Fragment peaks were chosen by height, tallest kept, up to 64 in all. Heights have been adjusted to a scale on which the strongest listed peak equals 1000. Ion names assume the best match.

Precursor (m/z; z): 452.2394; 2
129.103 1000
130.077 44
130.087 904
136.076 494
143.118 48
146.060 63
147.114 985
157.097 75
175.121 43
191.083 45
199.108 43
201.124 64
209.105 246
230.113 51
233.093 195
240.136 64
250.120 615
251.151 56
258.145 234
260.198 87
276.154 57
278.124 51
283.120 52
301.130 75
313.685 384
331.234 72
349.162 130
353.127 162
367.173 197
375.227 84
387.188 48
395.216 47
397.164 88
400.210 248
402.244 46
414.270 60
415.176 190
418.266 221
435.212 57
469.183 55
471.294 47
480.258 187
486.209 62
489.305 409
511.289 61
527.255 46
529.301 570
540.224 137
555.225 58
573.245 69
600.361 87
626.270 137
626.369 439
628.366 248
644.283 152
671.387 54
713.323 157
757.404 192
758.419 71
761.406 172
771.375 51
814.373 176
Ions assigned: y1-H2O (129.103), y1-NH3 (130.087), imm Y (136.076), y1 (147.114), y4-NH3^2 (201.124), internal-HA (209.105), internal-ASA (230.113), a2 (250.120), y2 (260.198), b5-H2O^2 (278.124), internal-YH (301.130), y6^2 (313.685), y3 (331.234), internal-HASA (367.173), y7^2 (395.216), b3-H2O (397.164), b3 (415.176), y4 (418.266), b4-NH3 (469.183), y5-H2O (471.294), b4 (486.209), y5 (489.305), b5-H2O (555.225), b5 (573.245), b6-H2O (626.270), y6 (626.369), b6 (644.283)
Ranked matches: {"NYHASAIK": "near certain"}
Theoretical neutral mass: 902.4610 Da; Mass error: +3.6 ppm; Matched intensity: 64%; Bond coverage: 7 of 7; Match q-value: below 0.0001; Neutral mass: 902.464 Da

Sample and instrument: The specimen is from Arabidopsis thaliana. Soluble protein extracts from 6-day-old seedlings grown on plates with or without the plastid translation inhibitor lincomycin were analysed by DDA proteomics to find chloroplast transit peptide fragments. Wild type and gun1 mutants were compared; the runs here are wild type (Col-0) only. Conditions of this sample: strain: Col-0; genotype: wild type; material: seedlings (cotyledons); treatment: lincomycin; time: 6 days after sowing; extract: soluble protein fraction. The peptides result from digestion with trypsin. MS/MS acquired on Q Exactive.